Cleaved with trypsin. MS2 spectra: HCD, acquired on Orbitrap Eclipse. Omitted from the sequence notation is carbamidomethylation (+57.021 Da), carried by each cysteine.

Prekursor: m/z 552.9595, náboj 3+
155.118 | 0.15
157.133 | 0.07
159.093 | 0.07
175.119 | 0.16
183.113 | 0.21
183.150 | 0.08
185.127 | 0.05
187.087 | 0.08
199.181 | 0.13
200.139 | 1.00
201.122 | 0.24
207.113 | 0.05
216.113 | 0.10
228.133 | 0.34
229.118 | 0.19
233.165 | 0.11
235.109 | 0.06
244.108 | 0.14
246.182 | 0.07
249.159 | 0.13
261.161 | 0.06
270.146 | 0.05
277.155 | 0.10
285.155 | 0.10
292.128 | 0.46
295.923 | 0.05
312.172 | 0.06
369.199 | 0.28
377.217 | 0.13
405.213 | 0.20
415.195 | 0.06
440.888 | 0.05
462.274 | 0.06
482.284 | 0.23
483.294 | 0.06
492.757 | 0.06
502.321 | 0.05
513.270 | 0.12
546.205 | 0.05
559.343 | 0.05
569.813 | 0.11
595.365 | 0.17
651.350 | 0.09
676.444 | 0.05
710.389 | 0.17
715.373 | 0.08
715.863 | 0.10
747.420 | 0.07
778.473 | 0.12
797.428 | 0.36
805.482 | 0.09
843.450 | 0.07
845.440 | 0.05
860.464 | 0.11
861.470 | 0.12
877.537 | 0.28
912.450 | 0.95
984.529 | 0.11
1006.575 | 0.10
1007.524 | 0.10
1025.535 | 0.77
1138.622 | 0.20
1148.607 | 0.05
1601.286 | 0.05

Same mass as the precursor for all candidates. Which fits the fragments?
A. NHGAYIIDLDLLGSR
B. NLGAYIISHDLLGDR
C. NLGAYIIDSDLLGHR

Answer: C, NLGAYIIDSDLLGHR. b and y ions with a match: 1 for A, 10 for B and 16 for C.

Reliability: 99%
Matched peaks:
y1	175.119
a2	200.139
int ID-CO	201.122
int AY-CO	207.113
b2	228.133
int ID	229.118
int AY	235.109
int YI-CO	249.159
int YI	277.155
b3	285.155
int GAY	292.128
y2	312.172
y3	369.199
int LGAY	405.213
y4	482.284
y9++	513.270
y10++	569.813
y5	595.365
y11++	651.350
y6	710.389
y13++	715.373
y7	797.428
y8	912.450
y9-H2O	1007.524
y9	1025.535
y10	1138.622